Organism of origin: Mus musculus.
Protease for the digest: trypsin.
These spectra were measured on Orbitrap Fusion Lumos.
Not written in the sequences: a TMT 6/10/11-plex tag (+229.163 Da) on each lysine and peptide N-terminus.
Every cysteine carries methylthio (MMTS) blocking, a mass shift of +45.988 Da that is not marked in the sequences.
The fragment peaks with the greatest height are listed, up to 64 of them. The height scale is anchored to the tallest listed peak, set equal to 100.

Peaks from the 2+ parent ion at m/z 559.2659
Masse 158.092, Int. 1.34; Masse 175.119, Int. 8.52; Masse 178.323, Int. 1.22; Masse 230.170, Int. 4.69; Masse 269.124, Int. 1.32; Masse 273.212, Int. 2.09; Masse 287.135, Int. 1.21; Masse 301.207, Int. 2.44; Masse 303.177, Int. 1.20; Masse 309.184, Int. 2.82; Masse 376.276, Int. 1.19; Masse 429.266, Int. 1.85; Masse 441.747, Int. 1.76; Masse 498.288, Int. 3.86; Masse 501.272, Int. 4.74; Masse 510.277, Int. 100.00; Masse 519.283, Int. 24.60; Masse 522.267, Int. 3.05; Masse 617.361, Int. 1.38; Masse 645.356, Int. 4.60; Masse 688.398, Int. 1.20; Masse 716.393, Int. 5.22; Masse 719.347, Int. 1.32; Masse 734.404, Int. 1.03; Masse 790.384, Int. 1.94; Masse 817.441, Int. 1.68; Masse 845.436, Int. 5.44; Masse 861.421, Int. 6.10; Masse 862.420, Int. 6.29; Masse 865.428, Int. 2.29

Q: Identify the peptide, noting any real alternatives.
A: AQS(+79.97)FAER (confidence 0.99)

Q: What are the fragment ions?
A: 510.277 = prec-H3PO4(2+), 175.119 = y1, 845.436 = b6-H3PO4, 716.393 = b5-H3PO4, 230.170 = cleaved tag, 645.356 = b4-H3PO4, 498.288 = b3-H3PO4, 522.267 = y4, 301.207 = b1, 273.212 = a1, 429.266 = b2, 158.092 = y1-NH3, 719.347 = y6-H3PO4, 287.135 = y2-NH3

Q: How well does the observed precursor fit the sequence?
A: Calculation gives m/z 559.2657, hence an error of +0.4 ppm.